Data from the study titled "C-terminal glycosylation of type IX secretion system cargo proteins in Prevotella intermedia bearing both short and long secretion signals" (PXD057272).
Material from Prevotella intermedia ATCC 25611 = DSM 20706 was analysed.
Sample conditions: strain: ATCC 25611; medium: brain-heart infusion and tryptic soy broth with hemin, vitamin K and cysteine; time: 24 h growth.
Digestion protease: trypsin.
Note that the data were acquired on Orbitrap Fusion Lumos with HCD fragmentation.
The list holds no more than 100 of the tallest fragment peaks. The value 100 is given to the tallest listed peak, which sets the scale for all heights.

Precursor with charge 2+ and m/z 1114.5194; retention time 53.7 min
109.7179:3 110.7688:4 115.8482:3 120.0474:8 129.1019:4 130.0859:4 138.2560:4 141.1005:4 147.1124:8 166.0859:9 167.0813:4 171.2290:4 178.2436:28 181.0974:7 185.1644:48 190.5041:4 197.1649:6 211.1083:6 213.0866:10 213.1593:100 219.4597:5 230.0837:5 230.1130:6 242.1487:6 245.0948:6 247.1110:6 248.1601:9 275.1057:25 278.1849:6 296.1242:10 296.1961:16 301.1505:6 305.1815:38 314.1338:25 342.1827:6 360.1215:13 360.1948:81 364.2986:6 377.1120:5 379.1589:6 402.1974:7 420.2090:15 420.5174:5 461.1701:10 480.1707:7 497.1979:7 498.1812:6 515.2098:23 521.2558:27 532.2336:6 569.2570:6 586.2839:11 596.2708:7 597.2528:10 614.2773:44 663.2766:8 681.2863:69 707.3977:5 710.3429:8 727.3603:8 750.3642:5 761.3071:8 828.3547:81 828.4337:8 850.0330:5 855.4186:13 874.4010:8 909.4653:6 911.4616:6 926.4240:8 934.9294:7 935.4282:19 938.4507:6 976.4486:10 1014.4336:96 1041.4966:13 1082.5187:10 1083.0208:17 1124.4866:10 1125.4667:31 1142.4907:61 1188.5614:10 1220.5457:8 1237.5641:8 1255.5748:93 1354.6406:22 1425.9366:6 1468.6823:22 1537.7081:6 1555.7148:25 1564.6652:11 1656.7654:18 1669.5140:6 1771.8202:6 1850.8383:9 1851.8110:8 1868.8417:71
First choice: LVM(ox)PDTSNVLQWFC(cam)TDGTK (prob. 99%)
Molecular formula: C97H150N24O32S2 | Calculated mass: 2227.0289 Da | Precursor error: -2.1 ppm | Intensity explained: 76% | Cleavages seen: 16 of 18 | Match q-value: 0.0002 | Observed mass: 2227.024 Da | Stretches of unproven order: L1-V2, P4-D5
Ions assigned: 147.11 -> y1 | 248.16 -> y2 | 305.18 -> y3 | 420.21 -> y4 | 521.26 -> y5 | 681.29 -> y6 | 828.35 -> y7 | 1014.43 -> y8 | 1142.49 -> y9 | 1255.57 -> y10 | 1354.64 -> y11 | 1468.68 -> y12 | 1555.71 -> y13 | 1656.77 -> y14 | 1868.84 -> y16 | 934.93 -> y16++ | 213.16 -> b2 | 360.19 -> b3 | 874.40 -> b8 | 129.10 -> y1-H2O | 130.09 -> y1-NH3 | 402.20 -> y4-H2O | 663.28 -> y6-H2O | 1124.49 -> y9-H2O | 1125.47 -> y9-NH3 | 1237.56 -> y10-H2O | 1537.71 -> y13-H2O | 1850.84 -> y16-H2O | 1851.81 -> y16-NH3 | 296.20 -> b3-CH4SO | 342.18 -> b3-H2O | 909.47 -> b9-CH4SO | 185.16 -> a2 | 1082.52 -> parent-CH4SO++ | 213.09 -> PD internal | 242.15 -> LQ internal | 245.09 -> M(ox)P internal | 247.11 -> VM(ox) internal | 296.12 -> PDT-H2O internal | 301.15 -> SNV internal | 314.13 -> PDT internal | 360.12 -> M(ox)PD internal | 377.11 -> C(cam)TD internal | 461.17 -> M(ox)PDT internal | 515.21 -> PDTSN internal | 614.28 -> PDTSNV internal | 1083.02 -> parent-CH4SO++ isotope